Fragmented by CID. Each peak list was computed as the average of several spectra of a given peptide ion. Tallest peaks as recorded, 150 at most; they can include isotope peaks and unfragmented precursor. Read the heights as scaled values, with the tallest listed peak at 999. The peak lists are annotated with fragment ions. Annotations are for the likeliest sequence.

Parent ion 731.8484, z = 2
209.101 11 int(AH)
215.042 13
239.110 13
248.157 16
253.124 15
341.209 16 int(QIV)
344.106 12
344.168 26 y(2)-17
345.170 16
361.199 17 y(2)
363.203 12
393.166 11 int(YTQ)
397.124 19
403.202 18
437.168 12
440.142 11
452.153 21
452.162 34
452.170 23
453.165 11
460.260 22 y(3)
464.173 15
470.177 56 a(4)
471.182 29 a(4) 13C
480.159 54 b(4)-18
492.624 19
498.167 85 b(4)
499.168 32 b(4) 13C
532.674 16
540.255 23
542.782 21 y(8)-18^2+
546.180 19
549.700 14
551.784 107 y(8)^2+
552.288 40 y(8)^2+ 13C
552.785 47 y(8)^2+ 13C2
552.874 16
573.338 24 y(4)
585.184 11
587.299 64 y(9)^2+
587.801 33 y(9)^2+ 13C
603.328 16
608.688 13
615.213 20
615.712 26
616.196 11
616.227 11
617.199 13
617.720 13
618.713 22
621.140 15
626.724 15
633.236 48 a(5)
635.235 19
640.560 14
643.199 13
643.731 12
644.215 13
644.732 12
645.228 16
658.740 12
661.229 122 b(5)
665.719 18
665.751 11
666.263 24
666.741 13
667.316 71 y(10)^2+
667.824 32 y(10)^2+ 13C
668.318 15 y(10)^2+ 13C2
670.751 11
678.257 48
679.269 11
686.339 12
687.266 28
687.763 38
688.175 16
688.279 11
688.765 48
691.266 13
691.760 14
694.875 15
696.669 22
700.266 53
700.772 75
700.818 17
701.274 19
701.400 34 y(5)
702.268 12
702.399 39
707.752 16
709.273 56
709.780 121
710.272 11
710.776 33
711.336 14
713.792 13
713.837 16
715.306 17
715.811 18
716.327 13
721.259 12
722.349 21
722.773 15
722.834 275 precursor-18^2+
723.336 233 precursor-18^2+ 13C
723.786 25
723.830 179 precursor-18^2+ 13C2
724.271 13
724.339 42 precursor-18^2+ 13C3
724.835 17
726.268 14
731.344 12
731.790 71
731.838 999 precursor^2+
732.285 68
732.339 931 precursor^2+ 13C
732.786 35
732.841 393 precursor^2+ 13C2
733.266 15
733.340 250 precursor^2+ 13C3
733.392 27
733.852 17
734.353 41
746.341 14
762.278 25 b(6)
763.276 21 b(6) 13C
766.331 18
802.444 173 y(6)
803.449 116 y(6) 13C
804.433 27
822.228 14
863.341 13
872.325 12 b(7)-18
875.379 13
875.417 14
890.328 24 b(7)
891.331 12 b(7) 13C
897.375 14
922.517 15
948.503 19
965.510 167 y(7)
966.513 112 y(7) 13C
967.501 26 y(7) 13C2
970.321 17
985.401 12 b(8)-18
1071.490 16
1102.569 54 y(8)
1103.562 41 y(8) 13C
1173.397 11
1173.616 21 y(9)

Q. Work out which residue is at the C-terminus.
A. Arginine, R.

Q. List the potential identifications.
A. EC[Carbamidomethyl]AHYTQIVWR, 99%

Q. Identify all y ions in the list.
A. y2, y3, y4, y5, y6, y7, y8, y9 and y10.

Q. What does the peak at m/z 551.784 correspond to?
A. The ion y(8)^2+ gives the peak at m/z 551.784; it corresponds to the last 8 residues (HYTQIVWR), charge 2+.